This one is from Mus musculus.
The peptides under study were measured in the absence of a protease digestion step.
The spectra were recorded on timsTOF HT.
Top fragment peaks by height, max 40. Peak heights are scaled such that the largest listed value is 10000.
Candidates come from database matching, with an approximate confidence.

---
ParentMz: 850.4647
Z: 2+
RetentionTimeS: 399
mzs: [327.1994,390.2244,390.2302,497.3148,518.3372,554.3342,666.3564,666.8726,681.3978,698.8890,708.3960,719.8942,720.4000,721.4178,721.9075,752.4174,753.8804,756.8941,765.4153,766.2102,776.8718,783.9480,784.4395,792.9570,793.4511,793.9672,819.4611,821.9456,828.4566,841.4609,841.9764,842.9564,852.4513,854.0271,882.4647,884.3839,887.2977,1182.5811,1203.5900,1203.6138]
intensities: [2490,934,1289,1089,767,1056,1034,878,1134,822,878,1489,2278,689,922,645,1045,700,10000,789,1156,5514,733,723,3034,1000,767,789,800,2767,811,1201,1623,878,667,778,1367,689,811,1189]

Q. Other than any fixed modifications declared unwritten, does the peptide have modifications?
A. No reportable modification.

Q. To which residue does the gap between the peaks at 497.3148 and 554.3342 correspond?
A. Subtraction gives 57.0194, which matches the residue mass of glycine (G) (57.0215).

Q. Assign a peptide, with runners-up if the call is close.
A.
  GLPTKGPTEVSDKKKD	99%

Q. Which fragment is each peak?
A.
internal PTK: 327.1994
y3: 390.2302
b5: 497.3148
y4: 518.3372
b6: 554.3342
y12++: 666.3564
b14++: 719.8942
y6: 720.4000
b8: 752.4174
y14-NH3++: 756.8941
y14++: 765.4153
b15++: 783.9480
y7: 819.4611
y15++: 821.9456
precursor-H2O++: 841.4609
b12: 1182.5811
y11: 1203.6138

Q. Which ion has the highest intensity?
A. At m/z 765.4153: y14++, corresponding to the last 14 residues (PTKGPTEVSDKKKD), charge 2+.

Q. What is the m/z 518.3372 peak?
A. mz=518.3372; ion=y4; description=the last 4 residues (KKKD), charge 1+